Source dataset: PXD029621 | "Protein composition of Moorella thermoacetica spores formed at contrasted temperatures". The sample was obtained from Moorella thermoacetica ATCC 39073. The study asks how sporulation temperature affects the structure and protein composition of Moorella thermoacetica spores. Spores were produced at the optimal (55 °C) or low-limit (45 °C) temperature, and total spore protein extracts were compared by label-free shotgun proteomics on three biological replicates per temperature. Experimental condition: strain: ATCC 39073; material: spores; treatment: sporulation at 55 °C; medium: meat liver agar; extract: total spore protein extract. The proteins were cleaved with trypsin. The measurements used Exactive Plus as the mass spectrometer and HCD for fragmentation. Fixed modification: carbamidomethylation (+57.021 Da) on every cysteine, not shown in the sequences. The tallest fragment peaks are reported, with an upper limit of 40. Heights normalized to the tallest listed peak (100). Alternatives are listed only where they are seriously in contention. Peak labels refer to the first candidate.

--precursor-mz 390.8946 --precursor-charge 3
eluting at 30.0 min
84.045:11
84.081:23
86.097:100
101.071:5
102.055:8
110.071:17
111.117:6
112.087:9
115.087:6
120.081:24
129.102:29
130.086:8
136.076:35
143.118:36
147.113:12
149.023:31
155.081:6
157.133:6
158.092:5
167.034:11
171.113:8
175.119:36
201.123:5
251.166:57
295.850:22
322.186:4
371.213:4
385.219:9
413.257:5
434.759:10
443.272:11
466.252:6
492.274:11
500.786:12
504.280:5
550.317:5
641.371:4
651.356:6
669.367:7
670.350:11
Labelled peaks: 175.119: y1, 251.166: y4++, 443.272: y7++, 295.850: y7+++, 500.786: y8++, 550.317: y9++, 171.113: b2, 670.350: b6, 158.092: y1-NH3, 371.213: y3-NH3, 434.759: y7-NH3++, 492.274: y8-NH3++, 143.118: a2, 385.219: precursor-NH3+++, 86.097: immonium L/I, 112.087: immonium R-NH3
Top hit: AVDIRDIGRR 0.99
Modifications: none; Error: -0.8 ppm; Bond coverage: 5 of 9; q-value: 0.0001; Measured neutral mass: 1169.662 Da